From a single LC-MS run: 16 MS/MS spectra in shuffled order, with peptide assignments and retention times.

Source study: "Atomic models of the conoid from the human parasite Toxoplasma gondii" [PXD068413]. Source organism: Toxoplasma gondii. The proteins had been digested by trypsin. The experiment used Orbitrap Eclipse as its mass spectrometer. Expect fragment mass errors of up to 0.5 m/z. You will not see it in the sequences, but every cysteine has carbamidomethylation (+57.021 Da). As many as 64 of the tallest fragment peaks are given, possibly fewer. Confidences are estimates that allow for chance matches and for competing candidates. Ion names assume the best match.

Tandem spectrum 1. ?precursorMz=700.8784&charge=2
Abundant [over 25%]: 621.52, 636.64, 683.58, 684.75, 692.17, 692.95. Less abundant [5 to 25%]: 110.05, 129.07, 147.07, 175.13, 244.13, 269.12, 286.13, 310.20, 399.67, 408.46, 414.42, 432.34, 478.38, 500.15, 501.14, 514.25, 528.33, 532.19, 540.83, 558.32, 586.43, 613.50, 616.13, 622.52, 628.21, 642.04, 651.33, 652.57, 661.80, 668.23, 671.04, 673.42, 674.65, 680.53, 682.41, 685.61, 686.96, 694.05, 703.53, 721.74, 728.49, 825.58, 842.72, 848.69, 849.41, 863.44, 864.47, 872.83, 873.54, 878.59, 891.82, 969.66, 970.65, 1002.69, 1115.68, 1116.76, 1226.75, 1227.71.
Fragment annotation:
175.13 → y1
269.12 → b2-NH3
286.13 → b2
432.34 → y3
528.33 → b4
558.32 → y9++
636.64 → y10++
673.42 → y5
692.17 → prec-H2O++
728.49 → b6
873.54 → y7
969.66 → b8
1002.69 → y8
1115.68 → y9
1116.76 → y9 iso1
1226.75 → b10
1227.71 → b10 iso1
Shortlist:
- ERLEAELKQER - 99%
Eluted at 17.6 min

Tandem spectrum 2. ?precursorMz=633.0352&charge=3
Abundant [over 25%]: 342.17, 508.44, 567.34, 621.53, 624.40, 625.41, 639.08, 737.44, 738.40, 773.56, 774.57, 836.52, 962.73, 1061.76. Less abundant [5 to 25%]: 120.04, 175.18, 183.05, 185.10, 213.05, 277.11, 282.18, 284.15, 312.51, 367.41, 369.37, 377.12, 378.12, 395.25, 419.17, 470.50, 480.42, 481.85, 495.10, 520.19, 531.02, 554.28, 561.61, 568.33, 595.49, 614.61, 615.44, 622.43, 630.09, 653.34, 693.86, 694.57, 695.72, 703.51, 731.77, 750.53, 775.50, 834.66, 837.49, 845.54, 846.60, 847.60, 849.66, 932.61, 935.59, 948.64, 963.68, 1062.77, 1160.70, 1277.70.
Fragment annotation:
175.18 → y1
282.18 → b3
369.37 → y3
395.25 → b4
480.42 → a5
481.85 → b9++
508.44 → b5
567.34 → y5
568.33 → y5 iso1
621.53 → b6
622.43 → b6 iso1
624.40 → y6
625.41 → y6 iso1
630.09 → y12-H2O++
639.08 → y12++
737.44 → y7
738.40 → y7 iso1
836.52 → y8
837.49 → y8 iso1
935.59 → y9
962.73 → b9
963.68 → b9 iso1
1061.76 → b10
1062.77 → b10 iso1
1160.70 → b11
Shortlist:
- IPALLLPEDVVIGPTGHR - 98%
Eluted at 85.8 min

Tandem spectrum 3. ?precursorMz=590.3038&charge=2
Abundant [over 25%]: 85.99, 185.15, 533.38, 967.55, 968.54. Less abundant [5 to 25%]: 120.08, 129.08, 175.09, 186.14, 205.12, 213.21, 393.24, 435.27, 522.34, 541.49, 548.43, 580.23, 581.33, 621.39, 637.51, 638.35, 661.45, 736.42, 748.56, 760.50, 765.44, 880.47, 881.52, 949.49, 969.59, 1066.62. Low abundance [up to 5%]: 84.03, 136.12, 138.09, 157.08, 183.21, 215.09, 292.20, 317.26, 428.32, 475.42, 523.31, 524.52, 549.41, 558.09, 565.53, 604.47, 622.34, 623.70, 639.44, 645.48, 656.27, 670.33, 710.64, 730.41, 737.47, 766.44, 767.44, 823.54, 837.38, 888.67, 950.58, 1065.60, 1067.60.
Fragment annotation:
120.08 → Imm-F
157.08 → y1-H2O
175.09 → y1
185.15 → a2
213.21 → b2
393.24 → y3
522.34 → y4
621.39 → y5
622.34 → y5 iso1
736.42 → y6
737.47 → y6 iso1
823.54 → y7
880.47 → y8
949.49 → y9-H2O
967.55 → y9
968.54 → y9 iso1
1066.62 → y10
1067.60 → y10 iso1
Shortlist:
- LVSGSDVEAFR - 99%
Eluted at 42.8 min

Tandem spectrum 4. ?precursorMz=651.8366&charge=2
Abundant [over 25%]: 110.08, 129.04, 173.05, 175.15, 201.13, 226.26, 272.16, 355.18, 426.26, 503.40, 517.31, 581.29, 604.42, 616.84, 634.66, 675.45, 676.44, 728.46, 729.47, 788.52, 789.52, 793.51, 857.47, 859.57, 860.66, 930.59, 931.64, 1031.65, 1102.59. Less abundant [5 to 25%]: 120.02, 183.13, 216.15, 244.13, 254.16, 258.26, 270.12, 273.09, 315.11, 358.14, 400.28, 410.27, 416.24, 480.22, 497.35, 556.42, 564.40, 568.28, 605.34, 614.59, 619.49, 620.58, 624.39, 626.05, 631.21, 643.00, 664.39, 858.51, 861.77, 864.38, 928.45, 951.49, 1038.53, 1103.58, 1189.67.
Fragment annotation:
173.05 → a2
175.15 → y1
183.13 → b2-H2O
201.13 → b2
244.13 → a3
254.16 → b3-H2O
272.16 → b3
355.18 → b4-H2O
416.24 → a5
426.26 → b5-H2O
497.35 → b6-H2O
503.40 → y4
604.42 → y5
605.34 → y5 iso1
643.00 → prec-H2O++
675.45 → y6
676.44 → y6 iso1
788.52 → y7
789.52 → y7 iso1
859.57 → y8
860.66 → y8 iso1
930.59 → y9
931.64 → y9 iso1
1031.65 → y10
1102.59 → y11
1103.58 → y11 iso1
Shortlist:
- AEATAAIATAQER - 99%
Eluted at 23.5 min

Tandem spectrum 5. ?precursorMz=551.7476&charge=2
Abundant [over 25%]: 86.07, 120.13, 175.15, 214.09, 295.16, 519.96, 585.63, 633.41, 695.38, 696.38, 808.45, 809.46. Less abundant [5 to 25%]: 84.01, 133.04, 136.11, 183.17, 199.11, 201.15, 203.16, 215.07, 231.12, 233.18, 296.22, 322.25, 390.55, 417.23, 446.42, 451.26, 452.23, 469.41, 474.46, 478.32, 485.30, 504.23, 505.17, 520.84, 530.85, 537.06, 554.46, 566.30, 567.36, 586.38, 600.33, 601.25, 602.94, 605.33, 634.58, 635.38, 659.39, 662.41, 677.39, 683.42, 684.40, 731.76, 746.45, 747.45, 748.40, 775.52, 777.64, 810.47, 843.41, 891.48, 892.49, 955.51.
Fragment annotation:
86.07 → Imm-L/I
175.15 → y1
295.16 → b2
451.26 → y3
469.41 → y7-H2O++
478.32 → y7++
566.30 → y4
677.39 → y5-H2O
695.38 → y5
696.38 → y5 iso1
808.45 → y6
809.46 → y6 iso1
955.51 → y7
Shortlist:
- FM[Oxidation]IEDFER - 99%
Eluted at 58.7 min

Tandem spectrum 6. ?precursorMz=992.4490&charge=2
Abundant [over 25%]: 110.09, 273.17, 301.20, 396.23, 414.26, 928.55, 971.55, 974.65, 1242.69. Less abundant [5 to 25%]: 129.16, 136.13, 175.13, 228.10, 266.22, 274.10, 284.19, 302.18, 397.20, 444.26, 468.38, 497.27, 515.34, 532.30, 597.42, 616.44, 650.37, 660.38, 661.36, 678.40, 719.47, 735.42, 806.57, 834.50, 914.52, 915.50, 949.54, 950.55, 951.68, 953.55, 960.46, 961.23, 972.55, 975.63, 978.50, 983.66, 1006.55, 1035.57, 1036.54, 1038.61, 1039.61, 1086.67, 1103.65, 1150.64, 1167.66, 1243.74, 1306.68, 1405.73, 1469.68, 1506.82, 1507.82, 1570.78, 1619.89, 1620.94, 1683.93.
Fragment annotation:
129.16 → y1-H2O
136.13 → Imm-Y
266.22 → y2-H2O
273.17 → a2
284.19 → y2
301.20 → b2
396.23 → b3-H2O
397.20 → b3-H2O iso1
414.26 → b3
497.27 → b4-H2O
515.34 → b4
532.30 → y4
650.37 → a5
660.38 → b5-H2O
661.36 → y5
678.40 → b5
735.42 → b6
834.50 → b7
949.54 → b8
950.55 → b8 iso1
960.46 → y8-H2O
978.50 → y8
983.66 → prec-H2O++
1006.55 → b9
1035.57 → y9
1036.54 → y9 iso1
1103.65 → b10
1150.64 → y10
1306.68 → y12
1469.68 → y13
1570.78 → y14
1683.93 → y15
Shortlist:
- HYLTYGVDGPGYETM[Oxidation]HK - 99%
Eluted at 34.8 min

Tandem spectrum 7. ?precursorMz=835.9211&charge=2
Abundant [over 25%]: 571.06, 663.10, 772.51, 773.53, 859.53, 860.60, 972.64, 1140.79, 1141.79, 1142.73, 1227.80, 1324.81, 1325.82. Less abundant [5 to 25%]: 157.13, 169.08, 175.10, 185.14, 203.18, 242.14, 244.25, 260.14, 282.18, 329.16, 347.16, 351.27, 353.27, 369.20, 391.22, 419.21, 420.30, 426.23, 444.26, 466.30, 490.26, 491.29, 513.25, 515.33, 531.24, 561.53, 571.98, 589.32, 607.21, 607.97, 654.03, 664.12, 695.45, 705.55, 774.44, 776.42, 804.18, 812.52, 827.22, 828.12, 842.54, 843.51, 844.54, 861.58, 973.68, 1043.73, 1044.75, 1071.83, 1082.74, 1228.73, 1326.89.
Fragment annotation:
157.13 → y1-H2O
175.10 → y1
242.14 → b3-H2O
260.14 → b3
329.16 → b4-H2O
347.16 → b4
426.23 → b5-H2O
444.26 → b5
491.29 → y5
513.25 → b6-H2O
531.24 → b6
571.06 → y12++
663.10 → y14++
772.51 → y8
773.53 → y8 iso1
812.52 → b9
827.22 → prec-H2O++
842.54 → y9-NH3
859.53 → y9
860.60 → y9 iso1
972.64 → y10
973.68 → y10 iso1
1043.73 → y11
1044.75 → y11 iso1
1140.79 → y12
1141.79 → y12 iso1
1227.80 → y13
1228.73 → y13 iso1
1324.81 → y14
Shortlist:
- GSDSPSPALSPALSSAAR - 99%
Eluted at 47.6 min

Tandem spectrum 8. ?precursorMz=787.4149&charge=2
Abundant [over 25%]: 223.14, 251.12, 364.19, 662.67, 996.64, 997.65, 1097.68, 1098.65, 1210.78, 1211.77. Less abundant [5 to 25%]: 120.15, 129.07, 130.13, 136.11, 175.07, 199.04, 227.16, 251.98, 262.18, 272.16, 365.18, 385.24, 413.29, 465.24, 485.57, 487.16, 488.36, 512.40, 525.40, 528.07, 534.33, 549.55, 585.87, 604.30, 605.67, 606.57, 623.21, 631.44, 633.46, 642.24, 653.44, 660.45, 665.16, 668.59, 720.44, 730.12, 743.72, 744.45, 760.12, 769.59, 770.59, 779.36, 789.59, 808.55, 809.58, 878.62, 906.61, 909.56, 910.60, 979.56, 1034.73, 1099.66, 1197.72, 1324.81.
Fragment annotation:
120.15 → Imm-F
136.11 → Imm-Y
175.07 → y1
223.14 → a2
251.12 → b2
272.16 → y2
364.19 → b3
365.18 → b3 iso1
549.55 → y10++
662.67 → y12++
808.55 → y7
909.56 → y8
979.56 → y9-NH3
996.64 → y9
997.65 → y9 iso1
1097.68 → y10
1098.65 → y10 iso1
1210.78 → y11
1211.77 → y11 iso1
Shortlist:
- SYLITSTSSFSKPR - 99%
Eluted at 42.8 min

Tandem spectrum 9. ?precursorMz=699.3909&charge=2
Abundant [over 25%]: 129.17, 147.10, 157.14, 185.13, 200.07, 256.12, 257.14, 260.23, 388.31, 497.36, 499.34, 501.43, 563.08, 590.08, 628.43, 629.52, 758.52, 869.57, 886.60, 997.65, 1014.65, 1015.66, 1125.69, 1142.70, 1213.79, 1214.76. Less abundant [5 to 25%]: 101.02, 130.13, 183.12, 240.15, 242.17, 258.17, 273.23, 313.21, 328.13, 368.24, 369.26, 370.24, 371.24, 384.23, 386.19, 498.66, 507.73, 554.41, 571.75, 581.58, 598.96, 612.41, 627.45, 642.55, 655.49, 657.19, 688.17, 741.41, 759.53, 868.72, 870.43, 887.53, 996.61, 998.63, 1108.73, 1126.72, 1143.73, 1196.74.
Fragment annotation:
129.17 → y1-H2O
147.10 → y1
157.14 → a2
185.13 → b2
242.17 → y2-H2O
256.12 → b3
260.23 → y2
370.24 → y3-H2O
384.23 → b4
388.31 → y3
501.43 → y4
612.41 → y5-NH3 or a6
629.52 → y5
758.52 → y6
759.53 → y6 iso1
869.57 → y7-NH3 or a8
886.60 → y7
887.53 → y7 iso1
996.61 → y8-H2O
997.65 → y8-NH3
998.63 → y8-NH3 iso1
1014.65 → y8
1015.66 → y8 iso1
1125.69 → y9-NH3
1126.72 → y9-NH3 iso1
1142.70 → y9
1143.73 → y9 iso1
1196.74 → y10-NH3
1213.79 → y10
1214.76 → y10 iso1
Shortlist:
- ALAQQQEQLQLK - 99%
Eluted at 35.6 min

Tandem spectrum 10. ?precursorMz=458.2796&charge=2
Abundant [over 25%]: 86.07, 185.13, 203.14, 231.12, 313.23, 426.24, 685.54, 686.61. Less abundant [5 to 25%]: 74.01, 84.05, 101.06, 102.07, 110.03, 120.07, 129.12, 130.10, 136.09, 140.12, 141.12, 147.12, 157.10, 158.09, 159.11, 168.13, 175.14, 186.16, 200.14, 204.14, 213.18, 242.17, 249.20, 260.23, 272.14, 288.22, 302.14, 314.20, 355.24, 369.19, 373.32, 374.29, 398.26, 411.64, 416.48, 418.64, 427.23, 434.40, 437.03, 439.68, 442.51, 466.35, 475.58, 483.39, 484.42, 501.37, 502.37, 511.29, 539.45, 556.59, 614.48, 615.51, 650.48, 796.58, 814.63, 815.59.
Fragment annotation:
74.01 → a1
86.07 → Imm-L/I
129.12 → y1-H2O
147.12 → y1
203.14 → a2
213.18 → b2-H2O
231.12 → b2
242.17 → y2-H2O
260.23 → y2
302.14 → b3
355.24 → y3-H2O
373.32 → y3
374.29 → y3 iso1
483.39 → y4-H2O
501.37 → y4
502.37 → y4 iso1
614.48 → y5
615.51 → y5 iso1
685.54 → y6
686.61 → y6 iso1
796.58 → y7-H2O
814.63 → y7
815.59 → y7 iso1
Shortlist:
- TEALQILK - 95%
Eluted at 44.3 min

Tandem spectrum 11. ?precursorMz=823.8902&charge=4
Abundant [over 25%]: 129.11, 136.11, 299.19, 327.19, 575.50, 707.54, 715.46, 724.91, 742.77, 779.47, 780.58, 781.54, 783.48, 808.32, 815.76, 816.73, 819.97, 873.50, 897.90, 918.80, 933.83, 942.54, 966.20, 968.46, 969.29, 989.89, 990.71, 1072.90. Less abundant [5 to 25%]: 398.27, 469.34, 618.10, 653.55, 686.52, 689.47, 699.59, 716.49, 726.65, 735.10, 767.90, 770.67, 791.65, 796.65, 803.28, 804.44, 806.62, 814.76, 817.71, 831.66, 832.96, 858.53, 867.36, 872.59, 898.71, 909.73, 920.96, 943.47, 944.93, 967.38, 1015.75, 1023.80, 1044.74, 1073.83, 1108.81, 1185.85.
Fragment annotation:
136.11 → Imm-Y
299.19 → a2
327.19 → b2
398.27 → b3
469.34 → b4
575.50 → y10++
707.54 → b12++
715.46 → b18+++
779.47 → y6
780.58 → y6 iso1
816.73 → b14++
831.66 → y14++
897.90 → b15++
918.80 → y23+++
933.83 → b16++
942.54 → y24+++
966.20 → y25+++
989.89 → y26+++
1072.90 → b18++
Shortlist:
- YYAAAHNLRPQQFAYAYDANGKPM[Oxidation]SWSR - 99%
Eluted at 56.3 min

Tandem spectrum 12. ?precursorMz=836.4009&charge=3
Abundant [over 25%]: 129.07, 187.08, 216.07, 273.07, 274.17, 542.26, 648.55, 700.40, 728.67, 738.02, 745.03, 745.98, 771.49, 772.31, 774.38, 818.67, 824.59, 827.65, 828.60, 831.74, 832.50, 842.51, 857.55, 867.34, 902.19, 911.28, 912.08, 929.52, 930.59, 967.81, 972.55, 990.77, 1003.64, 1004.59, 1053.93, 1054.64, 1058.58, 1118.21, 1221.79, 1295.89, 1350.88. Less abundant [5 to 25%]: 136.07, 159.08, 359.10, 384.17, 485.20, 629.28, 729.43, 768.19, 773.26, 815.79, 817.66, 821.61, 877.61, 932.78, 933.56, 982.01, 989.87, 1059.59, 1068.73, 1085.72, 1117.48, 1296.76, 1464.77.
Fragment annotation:
136.07 → Imm-Y
159.08 → a2
187.08 → b2
274.17 → b3
384.17 → b4-H2O
485.20 → b5-H2O
542.26 → y4
629.28 → y5
700.40 → y6
745.03 → b22+++
771.49 → y7
774.38 → b8
831.74 → y15++
842.51 → y8
867.34 → y16++
911.28 → y17++
929.52 → y9
930.59 → y9 iso1
967.81 → y18++
1053.93 → y20++
1058.58 → y10
1059.59 → y10 iso1
1117.48 → y21++
1221.79 → y11
1350.88 → y12
Shortlist:
- ADSQTALSAAKLEYESAAASHEEK - 99%
Eluted at 50.5 min

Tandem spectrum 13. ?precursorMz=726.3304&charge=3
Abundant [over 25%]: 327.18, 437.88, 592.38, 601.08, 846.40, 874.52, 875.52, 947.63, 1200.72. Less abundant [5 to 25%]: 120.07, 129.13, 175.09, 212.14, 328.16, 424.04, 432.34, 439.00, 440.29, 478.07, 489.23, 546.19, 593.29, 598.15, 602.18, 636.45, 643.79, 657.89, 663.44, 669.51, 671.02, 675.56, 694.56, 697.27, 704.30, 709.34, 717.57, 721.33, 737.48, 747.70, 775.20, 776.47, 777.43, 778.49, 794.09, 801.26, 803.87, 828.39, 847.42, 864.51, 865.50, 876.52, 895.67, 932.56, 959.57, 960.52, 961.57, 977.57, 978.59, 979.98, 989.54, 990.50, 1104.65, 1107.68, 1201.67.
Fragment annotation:
175.09 → y1
327.18 → y3-H2O
432.34 → y4
437.88 → y8++
592.38 → y5
601.08 → y11++
663.44 → y6
777.43 → y7
778.49 → y7 iso1
846.40 → b8-H2O
847.42 → b8-H2O iso1
864.51 → b8 or b16-H2O++
874.52 → y8
875.52 → y8 iso1
959.57 → b9-H2O
960.52 → b9-H2O iso1
977.57 → b9
978.59 → b9 iso1
989.54 → y9
1200.72 → y11
1201.67 → y11 iso1
Shortlist:
- LPM[Oxidation]TSCGTLPNDPNACSVAR - 99%
Eluted at 47.0 min

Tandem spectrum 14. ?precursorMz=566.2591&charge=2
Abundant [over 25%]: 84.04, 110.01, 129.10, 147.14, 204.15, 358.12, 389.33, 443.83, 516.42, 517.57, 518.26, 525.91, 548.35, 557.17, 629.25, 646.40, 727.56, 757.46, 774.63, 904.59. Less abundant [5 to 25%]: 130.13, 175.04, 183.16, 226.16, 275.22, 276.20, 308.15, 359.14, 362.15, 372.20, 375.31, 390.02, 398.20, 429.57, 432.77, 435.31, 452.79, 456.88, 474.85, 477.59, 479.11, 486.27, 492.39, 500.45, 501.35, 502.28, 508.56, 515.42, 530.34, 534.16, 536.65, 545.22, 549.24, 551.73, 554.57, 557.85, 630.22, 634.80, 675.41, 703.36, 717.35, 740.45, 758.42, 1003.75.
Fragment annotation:
84.04 → a1
129.10 → y1-H2O
147.14 → y1
183.16 → a2
204.15 → y2
275.22 → y3
358.12 → b3
359.14 → b3 iso1
372.20 → y4-NH3
389.33 → y4
486.27 → b4
518.26 → y5
557.17 → prec-H2O++
646.40 → y6
Shortlist:
- [Gln->pyro-Glu]-QVM[Oxidation]QQENAGK - 99%
Eluted at 13.2 min

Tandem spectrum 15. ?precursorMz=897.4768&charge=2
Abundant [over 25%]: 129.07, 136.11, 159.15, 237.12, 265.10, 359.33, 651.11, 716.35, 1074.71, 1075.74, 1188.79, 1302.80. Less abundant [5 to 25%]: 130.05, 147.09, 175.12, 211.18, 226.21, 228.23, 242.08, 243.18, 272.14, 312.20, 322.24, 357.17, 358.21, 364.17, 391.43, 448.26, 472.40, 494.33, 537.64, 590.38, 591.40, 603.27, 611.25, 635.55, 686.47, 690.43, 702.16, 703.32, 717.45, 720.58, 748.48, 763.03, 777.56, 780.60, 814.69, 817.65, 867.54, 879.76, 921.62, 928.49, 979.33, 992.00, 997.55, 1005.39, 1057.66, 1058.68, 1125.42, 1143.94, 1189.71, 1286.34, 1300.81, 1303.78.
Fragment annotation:
129.07 → y1-H2O
136.11 → Imm-Y
147.09 → y1
228.23 → y2-H2O
237.12 → a2
265.10 → b2
359.33 → y3
364.17 → b3
472.40 → y4
635.55 → y5
720.58 → b6
748.48 → y6
1057.66 → y9-NH3
1074.71 → y9
1075.74 → y9 iso1
1188.79 → y10
1189.71 → y10 iso1
1302.80 → y11
1303.78 → y11 iso1
Shortlist:
- TYVQNNPNDLYILVK - 99%
Eluted at 73.5 min

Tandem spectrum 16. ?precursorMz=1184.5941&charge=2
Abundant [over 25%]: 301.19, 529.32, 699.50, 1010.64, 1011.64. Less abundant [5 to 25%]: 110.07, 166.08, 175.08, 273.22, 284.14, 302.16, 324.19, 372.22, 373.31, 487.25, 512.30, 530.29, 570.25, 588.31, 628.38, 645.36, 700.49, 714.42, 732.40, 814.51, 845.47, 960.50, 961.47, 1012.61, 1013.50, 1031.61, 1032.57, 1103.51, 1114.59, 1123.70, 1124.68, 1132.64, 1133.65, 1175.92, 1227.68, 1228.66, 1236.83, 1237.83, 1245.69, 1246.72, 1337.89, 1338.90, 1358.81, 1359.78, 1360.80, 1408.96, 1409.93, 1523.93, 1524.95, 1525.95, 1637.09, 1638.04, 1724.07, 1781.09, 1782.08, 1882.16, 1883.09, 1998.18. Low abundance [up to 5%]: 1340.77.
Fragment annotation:
110.07 → Imm-H
175.08 → y1
273.22 → a2
301.19 → b2
372.22 → b3
373.31 → b3 iso1
487.25 → b4
512.30 → y4-NH3
529.32 → y4
530.29 → y4 iso1
570.25 → b5-H2O
588.31 → b5
628.38 → y5
645.36 → b6
699.50 → y6
700.49 → y6 iso1
714.42 → b7-H2O
732.40 → b7
814.51 → y7
845.47 → b8
960.50 → b9
961.47 → b9 iso1
1010.64 → y9
1011.64 → y9 iso1
1031.61 → b10
1032.57 → b10 iso1
1103.51 → y21++
1114.59 → b11-H2O
1123.70 → y10
1124.68 → y10 iso1
1132.64 → b11
1133.65 → b11 iso1
1175.92 → prec-H2O++
1227.68 → b12-H2O
1236.83 → y11
1237.83 → y11 iso1
1245.69 → b12
1246.72 → b12 iso1
1337.89 → y12
1338.90 → y12 iso1
1340.77 → b13-H2O
1358.81 → b13
1359.78 → b13 iso1
1408.96 → y13
1409.93 → y13 iso1
1523.93 → y14
1524.95 → y14 iso1
1637.09 → y15
1638.04 → y15 iso1
1724.07 → y16
1781.09 → y17
1782.08 → y17 iso1
1882.16 → y18
1883.09 → y18 iso1
Shortlist:
- YHADTGSLDATLLPVDAVPQER - 99%
Eluted at 74.4 min